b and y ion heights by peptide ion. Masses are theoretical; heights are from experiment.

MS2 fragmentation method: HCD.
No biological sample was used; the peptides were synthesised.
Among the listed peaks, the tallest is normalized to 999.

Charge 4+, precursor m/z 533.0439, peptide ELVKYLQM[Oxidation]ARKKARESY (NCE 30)
182.081 / 243 = y1
243.134 / 166 = b2
269.113 / 26 = y2
342.202 / 11 = b3
370.212 / 11 = y9 3+
377.198 / 75 = y6 2+
419.224 / 46 = y10 3+
441.246 / 14 = y7 2+
461.910 / 76 = y11 3+
499.605 / 140 = y12 3+
519.296 / 49 = y8 2+
553.959 / 388 = y13 3+
554.815 / 308 = y9 2+
596.658 / 994 = y14 3+
624.842 / 21 = b10 2+
625.294 / 117 = y5
628.332 / 583 = y10 2+
629.680 / 999 = y15 3+
633.361 / 43 = b5
650.031 / 197 = b16 3+
667.375 / 155 = y16 3+
688.890 / 12 = b11 2+
692.362 / 380 = y11 2+
746.445 / 21 = b6
748.904 / 173 = y12 2+
753.389 / 27 = y6
830.435 / 360 = y13 2+
894.483 / 34 = y14 2+

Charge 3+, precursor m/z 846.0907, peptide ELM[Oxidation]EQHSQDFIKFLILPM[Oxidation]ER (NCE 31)
175.119 / 166 = y1
243.134 / 72 = b2
304.162 / 49 = y2
390.169 / 90 = b3
548.250 / 829 = y4
557.727 / 119 = b9 2+
581.836 / 261 = y9 2+
631.261 / 95 = b10 2+
661.334 / 679 = y5
711.913 / 101 = y11 2+
774.418 / 992 = y6
871.361 / 77 = b7
876.971 / 71 = y14 2+
881.927 / 201 = b14 2+
887.502 / 726 = y7
945.501 / 222 = y15 2+
1034.570 / 999 = y8
1074.051 / 117 = y17 2+
1114.447 / 234 = b9
1147.569 / 88 = y18 2+
1162.665 / 262 = y9
1261.515 / 389 = b10
1374.599 / 436 = b11

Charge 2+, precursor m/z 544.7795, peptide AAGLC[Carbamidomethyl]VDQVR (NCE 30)
143.081 / 150 = b2
175.119 / 80 = y1
200.103 / 298 = b3
274.187 / 37 = y2
313.187 / 66 = b4
388.690 / 208 = y6 2+
402.246 / 119 = y3
445.232 / 72 = y7 2+
473.218 / 19 = b5
473.742 / 24 = y8 2+
509.261 / 36 = y9 2+
517.273 / 321 = y4
572.286 / 5 = b6
616.341 / 408 = y5
776.372 / 999 = y6
889.456 / 67 = y7
946.477 / 317 = y8
1017.515 / 16 = y9